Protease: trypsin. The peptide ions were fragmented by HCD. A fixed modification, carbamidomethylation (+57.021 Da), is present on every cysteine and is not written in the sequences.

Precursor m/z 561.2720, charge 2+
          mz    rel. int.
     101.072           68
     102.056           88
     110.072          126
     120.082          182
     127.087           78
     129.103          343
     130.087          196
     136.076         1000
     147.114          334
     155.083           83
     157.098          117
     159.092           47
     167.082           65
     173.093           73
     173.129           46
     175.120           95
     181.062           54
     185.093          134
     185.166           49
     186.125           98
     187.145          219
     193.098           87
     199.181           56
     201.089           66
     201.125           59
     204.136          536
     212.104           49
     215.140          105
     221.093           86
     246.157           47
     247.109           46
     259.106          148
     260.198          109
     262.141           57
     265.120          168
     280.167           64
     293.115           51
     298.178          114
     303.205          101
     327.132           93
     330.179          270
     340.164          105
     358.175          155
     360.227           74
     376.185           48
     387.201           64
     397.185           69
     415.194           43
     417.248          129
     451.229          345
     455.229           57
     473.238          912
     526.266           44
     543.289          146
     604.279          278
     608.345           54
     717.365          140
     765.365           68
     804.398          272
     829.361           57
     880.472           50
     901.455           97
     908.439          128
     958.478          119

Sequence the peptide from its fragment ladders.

The 2+ precursor at m/z 561.2720 corresponds to a neutral mass of 1120.529 Da.

y ions read from the C-terminal end; the starting point is water plus a proton (19.018):
y1 147.114: +128.096 = K
y2 262.141: +115.027 = a mass that would fit D
y? 376.185: +114.044 = a mass that would fit N, or G + G
y? 473.238: +97.053 = P
y? 604.279: +131.041 = M
y? 717.365: +113.086 = L/I
y? 804.398: +87.033 = S
y? 901.455: +97.057 = P
y? 958.478: +57.023 = G
The whole peptide (MH+) lies 163.06 above the last y ion, matching Y

Reading, N- to C-terminus: YGPSLMP<114.044><115.027>K (unresolved stretches are given as masses). L = Leu or Ile.

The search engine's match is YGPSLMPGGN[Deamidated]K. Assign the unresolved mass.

- GG: calculated 114.043, observed 114.044
- N[Deamidated]: calculated 115.027, observed 115.027
Total: 1120.522 Da calculated, 1120.529 Da from the precursor.

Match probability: 0.99
Peak labels:
- immonium Y, 136.08
- y5, 473.24
- y9^2, 451.23
- y1-H2O, 129.10
- y1, 147.11
- y6, 604.28
- y8, 804.40
- y1-NH3, 130.09
- y4-H2O, 358.18
- y7, 717.37
- int(PS), 185.09
- y10, 958.48
- int(PS-CO), 157.10
- int(PSL), 298.18
- y9, 901.46
- int(PGGN[Deamidated]), 327.13
- a2, 193.10
- b2, 221.09
- int(GP), 155.08
- int(GP-CO), 127.09
- int(PS-H2O), 167.08
- int(PSL-H2O), 280.17
- int(SL), 201.13
- y2, 262.14
- int(PGG), 212.10
- y4, 376.19
- int(SL-CO), 173.13